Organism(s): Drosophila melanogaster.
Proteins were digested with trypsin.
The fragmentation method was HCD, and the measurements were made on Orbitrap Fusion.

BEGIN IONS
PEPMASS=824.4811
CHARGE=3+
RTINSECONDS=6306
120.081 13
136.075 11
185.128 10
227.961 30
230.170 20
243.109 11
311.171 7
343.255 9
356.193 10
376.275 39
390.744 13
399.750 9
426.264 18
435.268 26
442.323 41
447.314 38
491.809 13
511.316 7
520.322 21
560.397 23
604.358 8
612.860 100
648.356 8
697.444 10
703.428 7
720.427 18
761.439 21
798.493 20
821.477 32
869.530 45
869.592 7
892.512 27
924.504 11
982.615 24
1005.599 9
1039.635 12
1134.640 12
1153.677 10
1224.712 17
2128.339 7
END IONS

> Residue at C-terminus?
The residue is lysine (K).

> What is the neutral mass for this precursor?
Applying (m/z − 1.00728) × 3 yields 2470.421 Da.

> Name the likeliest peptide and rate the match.
[TMT6plex]-IVPTGTALGNALELATC[Carbamidomethyl]LAK[TMT6plex]
How sure: 99%

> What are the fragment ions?
| m/z | ion |
|---|---|
| 185.128 | AL internal |
| 230.170 | whole tag |
| 243.109 | GNA internal |
| 343.255 | b1 |
| 356.193 | ALGN internal |
| 376.275 | y1 |
| 442.323 | b2 |
| 447.314 | y2 |
| 560.397 | y3 |
| 697.444 | b5 |
| 720.427 | y4 |
| 798.493 | b6 |
| 821.477 | y5 |
| 869.530 | b7 |
| 892.512 | y6 |
| 982.615 | b8 |
| 1005.599 | y7 |
| 1039.635 | b9 |
| 1134.640 | y8 |
| 1153.677 | b10 |
| 1224.712 | b11 |

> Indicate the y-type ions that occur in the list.
y1, y2, y3, y4, y5, y6, y7 and y8.

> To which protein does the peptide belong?
LP03547p (Srlp, Q9VG69), residues 226 to 245.